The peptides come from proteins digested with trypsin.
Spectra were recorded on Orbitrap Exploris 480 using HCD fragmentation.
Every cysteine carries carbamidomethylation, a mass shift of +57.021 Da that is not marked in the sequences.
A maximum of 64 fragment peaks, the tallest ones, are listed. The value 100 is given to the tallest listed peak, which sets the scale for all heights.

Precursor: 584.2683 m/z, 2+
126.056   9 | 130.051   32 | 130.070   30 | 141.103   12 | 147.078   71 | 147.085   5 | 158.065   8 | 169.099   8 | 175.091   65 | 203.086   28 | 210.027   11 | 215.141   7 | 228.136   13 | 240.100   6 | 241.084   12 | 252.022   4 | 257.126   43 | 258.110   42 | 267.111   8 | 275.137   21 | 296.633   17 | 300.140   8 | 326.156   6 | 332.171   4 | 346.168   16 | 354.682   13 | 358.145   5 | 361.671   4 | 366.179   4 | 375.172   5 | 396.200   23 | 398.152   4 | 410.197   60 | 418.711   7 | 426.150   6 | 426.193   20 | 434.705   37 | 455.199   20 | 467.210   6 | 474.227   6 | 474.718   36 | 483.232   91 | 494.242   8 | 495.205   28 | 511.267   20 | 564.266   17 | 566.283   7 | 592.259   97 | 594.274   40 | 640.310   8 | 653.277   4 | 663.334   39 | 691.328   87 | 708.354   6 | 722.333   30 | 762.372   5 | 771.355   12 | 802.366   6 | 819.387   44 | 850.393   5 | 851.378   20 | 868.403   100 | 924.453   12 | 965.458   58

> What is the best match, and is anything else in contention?
- MAPPMEHVQQ 99%

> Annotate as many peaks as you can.
m/z 147.078: y1 +Q
m/z 275.137: y2 +Q
m/z 511.267: y4 +HV
m/z 640.310: y5 +E
m/z 771.355: y6 +M
m/z 868.403: y7 +P
m/z 434.705: y7^2
m/z 965.458: y8 +P
m/z 483.232: y8^2
m/z 203.086: b2 +MA
m/z 300.140: b3 +P
m/z 130.051: y1-17
m/z 257.126: y2-18
m/z 258.110: y2-17
m/z 494.242: y4-17
m/z 850.393: y7-18
m/z 851.378: y7-17
m/z 426.193: y7-17^2
m/z 474.227: y8-18^2
m/z 474.718: y8-17^2
m/z 175.091: a2
m/z 141.103: AP-28 internal
m/z 169.099: AP internal
m/z 228.136: VQ internal
m/z 267.111: EH internal
m/z 326.156: PPM internal
m/z 358.145: PME internal
m/z 366.179: EHV internal
m/z 398.152: MEH internal
m/z 455.199: PPME internal
m/z 495.205: PMEH internal
m/z 592.259: PPMEH internal
m/z 594.274: PMEHV internal
m/z 691.328: PPMEHV internal
m/z 722.333: PMEHVQ internal

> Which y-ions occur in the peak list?
y1, y2, y4, y5, y6, y7 and y8.